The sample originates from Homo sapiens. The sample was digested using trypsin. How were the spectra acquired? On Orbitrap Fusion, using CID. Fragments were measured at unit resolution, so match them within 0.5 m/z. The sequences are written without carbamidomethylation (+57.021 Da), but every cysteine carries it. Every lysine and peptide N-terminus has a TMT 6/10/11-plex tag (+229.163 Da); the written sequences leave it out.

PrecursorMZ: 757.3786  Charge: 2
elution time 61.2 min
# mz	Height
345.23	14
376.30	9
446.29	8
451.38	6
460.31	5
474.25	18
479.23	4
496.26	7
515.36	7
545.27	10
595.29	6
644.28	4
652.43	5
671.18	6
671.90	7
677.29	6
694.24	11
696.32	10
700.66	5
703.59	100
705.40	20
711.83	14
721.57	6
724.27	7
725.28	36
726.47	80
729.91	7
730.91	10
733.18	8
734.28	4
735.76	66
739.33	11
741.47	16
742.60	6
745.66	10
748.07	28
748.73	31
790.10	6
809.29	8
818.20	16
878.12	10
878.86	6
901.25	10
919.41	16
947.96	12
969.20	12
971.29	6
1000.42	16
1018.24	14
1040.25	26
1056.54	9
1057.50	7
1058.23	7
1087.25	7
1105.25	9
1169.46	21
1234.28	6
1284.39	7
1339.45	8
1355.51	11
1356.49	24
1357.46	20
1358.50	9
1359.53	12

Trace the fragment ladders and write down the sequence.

The 2+ precursor at m/z 757.3786 corresponds to a neutral mass of 1512.743 Da.

The y ladder begins at 19.018 (water plus a proton) and is read from the C-terminus:
y ion 496.26: +477.24 = residues not identified by this step
y ion 595.29: +99.03 = V
y ion 696.32: +101.03 = T
y ion 809.29: +112.97 = L/I
y ion 969.20: +159.91 = C(+57.02)
y ion 1040.25: +71.05 = A
y ion 1169.46: +129.21 = E
How far from the last y ion to MH+? 344.29 = D with the terminal +229.16

b series from the N-terminal end, starting value H+ (1.007):
b1 345.23: +344.22 = D with the terminal +229.16
b2 474.25: +129.02 = E
b3 545.27: +71.02 = A
b4 705.40: +160.13 = C(+57.02)
b5 818.20: +112.80 = L/I
b6 919.41: +101.21 = T
b7 1018.24: +98.83 = V
b8 1105.25: +87.01 = S
b10 1339.45: +234.20 = possibly A + Y, or F + S, or H + P, or M(+15.99) + S (order not shown)
How far from the last b ion to MH+ minus water? 156.29 = R

Combined: DEACLTVS{234.20}R. These steps give only the mass of each gap. L = Leu or Ile.

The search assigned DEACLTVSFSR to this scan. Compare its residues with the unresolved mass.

234.20 = FS (calculated 234.100)
The whole peptide comes to 1512.745 Da, against 1512.743 measured.

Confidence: 0.99
Assigned peaks:
ion	m/z
b1	345.23
a2	446.29
b2	474.25
y4-17	479.23
y4	496.26
b3	545.27
y5	595.29
a4	677.29
y6	696.32
b4	705.40
y7	809.29
b5	818.20
b6-18	901.25
b6	919.41
y8	969.20
b7-18	1000.42
b7	1018.24
y9	1040.25
b8	1105.25
y10	1169.46
b10	1339.45